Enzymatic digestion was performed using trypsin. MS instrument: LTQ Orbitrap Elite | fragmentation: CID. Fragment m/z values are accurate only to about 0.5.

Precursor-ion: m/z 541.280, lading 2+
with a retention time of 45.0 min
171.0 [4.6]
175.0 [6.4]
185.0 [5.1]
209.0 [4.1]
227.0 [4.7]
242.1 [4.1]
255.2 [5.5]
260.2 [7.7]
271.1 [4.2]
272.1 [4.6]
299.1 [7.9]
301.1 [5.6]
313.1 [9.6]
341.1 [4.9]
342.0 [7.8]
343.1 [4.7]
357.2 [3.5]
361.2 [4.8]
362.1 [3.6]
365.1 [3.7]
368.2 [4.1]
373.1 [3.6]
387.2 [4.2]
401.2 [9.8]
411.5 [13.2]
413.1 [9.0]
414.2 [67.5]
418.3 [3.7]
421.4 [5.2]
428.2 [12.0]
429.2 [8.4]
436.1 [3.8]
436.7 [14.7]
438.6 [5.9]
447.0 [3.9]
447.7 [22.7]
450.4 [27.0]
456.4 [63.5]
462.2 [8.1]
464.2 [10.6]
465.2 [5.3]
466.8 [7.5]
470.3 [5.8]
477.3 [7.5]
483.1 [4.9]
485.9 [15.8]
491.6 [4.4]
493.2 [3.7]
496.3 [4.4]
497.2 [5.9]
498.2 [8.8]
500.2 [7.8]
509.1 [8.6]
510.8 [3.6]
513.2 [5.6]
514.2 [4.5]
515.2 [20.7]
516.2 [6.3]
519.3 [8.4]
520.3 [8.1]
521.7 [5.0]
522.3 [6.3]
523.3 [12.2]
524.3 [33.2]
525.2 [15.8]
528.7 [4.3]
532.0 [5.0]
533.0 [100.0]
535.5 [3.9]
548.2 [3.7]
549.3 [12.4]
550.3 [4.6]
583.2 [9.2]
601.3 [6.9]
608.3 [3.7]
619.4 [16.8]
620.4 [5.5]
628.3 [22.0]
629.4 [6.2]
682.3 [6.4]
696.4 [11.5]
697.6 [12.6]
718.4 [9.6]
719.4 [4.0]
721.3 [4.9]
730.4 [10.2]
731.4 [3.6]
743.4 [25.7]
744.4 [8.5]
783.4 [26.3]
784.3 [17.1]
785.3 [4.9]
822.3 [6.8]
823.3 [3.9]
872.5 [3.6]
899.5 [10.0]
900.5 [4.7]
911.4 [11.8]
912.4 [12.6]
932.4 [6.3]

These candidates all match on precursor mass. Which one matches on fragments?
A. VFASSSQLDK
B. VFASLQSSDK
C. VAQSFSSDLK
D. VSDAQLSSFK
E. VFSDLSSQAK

Answer: C

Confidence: very strong
Peak identities:
* 260.2 = y2
* 462.2 = y4
* 549.3 = y5
* 696.4 = y6
* 783.4 = y7
* 911.4 = y8
* 456.4 = y8^2
* 171.0 = b2
* 299.1 = b3
* 822.3 = b8
* 357.2 = y3-H2O
* 368.2 = b4-H2O
* 515.2 = b5-H2O
* 271.1 = a3
* 550.3 = y5 13C
* 784.3 = y7 13C
* 823.3 = b8 13C